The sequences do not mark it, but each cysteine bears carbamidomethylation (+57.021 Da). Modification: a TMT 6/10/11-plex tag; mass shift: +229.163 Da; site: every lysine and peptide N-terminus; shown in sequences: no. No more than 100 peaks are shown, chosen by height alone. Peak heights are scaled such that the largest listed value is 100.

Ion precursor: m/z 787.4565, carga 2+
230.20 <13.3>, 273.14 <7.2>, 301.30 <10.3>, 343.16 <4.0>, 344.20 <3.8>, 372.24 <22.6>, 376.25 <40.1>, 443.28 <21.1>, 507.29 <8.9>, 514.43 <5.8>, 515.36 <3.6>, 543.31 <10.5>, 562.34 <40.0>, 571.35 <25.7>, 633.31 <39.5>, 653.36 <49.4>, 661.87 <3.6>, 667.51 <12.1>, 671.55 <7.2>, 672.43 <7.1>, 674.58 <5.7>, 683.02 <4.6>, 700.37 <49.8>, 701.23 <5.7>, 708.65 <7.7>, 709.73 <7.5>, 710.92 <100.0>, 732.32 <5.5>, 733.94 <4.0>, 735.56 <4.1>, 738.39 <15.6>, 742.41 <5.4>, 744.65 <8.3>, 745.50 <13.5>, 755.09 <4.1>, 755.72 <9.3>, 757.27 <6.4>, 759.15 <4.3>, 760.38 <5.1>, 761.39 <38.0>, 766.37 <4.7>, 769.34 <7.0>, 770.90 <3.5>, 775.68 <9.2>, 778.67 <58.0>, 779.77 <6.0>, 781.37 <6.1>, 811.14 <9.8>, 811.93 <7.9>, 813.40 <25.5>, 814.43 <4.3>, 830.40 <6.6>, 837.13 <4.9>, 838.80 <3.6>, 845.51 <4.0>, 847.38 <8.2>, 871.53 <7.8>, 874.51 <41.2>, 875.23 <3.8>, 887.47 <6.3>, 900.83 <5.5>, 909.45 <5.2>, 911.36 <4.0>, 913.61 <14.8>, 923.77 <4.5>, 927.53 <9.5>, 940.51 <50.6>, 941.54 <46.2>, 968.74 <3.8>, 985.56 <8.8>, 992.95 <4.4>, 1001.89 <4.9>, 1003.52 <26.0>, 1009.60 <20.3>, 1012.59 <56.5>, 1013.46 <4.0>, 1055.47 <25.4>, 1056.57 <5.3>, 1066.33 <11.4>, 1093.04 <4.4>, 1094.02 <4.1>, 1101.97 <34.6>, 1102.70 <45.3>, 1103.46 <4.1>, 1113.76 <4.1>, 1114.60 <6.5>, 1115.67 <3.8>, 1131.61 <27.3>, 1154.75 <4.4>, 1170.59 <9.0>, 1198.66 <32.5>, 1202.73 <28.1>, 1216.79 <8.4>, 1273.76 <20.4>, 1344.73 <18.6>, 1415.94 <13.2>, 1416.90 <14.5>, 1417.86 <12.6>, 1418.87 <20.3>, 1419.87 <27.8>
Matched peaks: {"376.25": "y1 +K", "562.34": "y2 +W", "633.31": "y3 +A", "761.39": "y4 +Q", "874.51": "y5 +L", "1003.52": "y6 +E", "1131.61": "y7 +Q", "1202.73": "y8 +A", "1273.76": "y9 +A", "301.30": "b1 +A", "372.24": "b2 +A", "443.28": "b3 +A", "571.35": "b4 +Q", "700.37": "b5 +E", "813.40": "b6 +L", "1012.59": "b8 +QA", "1198.66": "b9 +W", "985.56": "y6-H2O", "1114.60": "y7-NH3", "273.14": "a1", "543.31": "a4", "1170.59": "a9", "778.67": "parent-H2O++", "701.23": "b5 iso1", "814.43": "b6 iso1", "1013.46": "b8 iso1", "1115.67": "y7-NH3 iso1"}
Peptide: AAAQELQAWK (confident)
Mass error: -2.9 ppm
Bonds covered: 9 of 9
From protein: Triokinase/FMN cyclase (Tkfc, Q4KLZ6)
Position in protein: 501-510
Precursor neutral mass: 1572.898 Da

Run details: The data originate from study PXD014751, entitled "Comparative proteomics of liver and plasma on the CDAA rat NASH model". Sample from Rattus norvegicus. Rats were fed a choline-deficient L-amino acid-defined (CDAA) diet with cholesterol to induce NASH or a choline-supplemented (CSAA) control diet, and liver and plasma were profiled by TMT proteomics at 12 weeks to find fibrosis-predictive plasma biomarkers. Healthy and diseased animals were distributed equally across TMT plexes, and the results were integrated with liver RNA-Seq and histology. Sample conditions: strain: Han Wistar (RjHan:WI); time: 12 weeks on diet; diet: CDAA and CSAA animals mixed in one TMT plex. The proteins were cleaved with trypsin. Acquisition details: instrument Orbitrap Fusion Lumos, fragmentation CID. Fragment masses are of low resolution, good to about 0.5 m/z.